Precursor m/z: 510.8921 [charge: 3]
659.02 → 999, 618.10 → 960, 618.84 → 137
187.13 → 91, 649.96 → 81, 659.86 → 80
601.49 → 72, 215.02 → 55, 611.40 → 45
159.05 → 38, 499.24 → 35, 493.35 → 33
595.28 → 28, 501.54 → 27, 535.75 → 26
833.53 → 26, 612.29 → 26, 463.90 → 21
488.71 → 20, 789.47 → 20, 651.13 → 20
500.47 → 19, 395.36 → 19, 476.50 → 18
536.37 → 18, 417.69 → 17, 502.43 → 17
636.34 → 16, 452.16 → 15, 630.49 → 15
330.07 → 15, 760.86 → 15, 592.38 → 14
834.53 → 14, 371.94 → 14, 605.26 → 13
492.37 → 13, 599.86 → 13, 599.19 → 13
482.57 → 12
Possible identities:
#1 DVDMAKEMSEFTK (90%)
Modifications: none
Chemical formula: C64H103N15O24S2
Precursor mass error: -12.9 ppm
Bond coverage: 5 of 12
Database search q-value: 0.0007
Observed mass: 1529.654 Da
Order taken from the database: D1-V2, A5-E7, S9-K13
Ion assignments:
659.02	y11++
187.13	a2
649.96	y11-H2O++
601.49	y10++
611.40	y5
535.75	y9++
789.47	b7

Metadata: The sample analysed here came from Bacillus subtilis subsp. subtilis str. 168. Sample details: strain: 168 trp+; material: cells (intracellular proteins); extract: Arg-C digest; method: LTQ Orbitrap Elite, CID. For these spectra the fragmentation method was CID. Fragment m/z values are accurate only to about 0.5.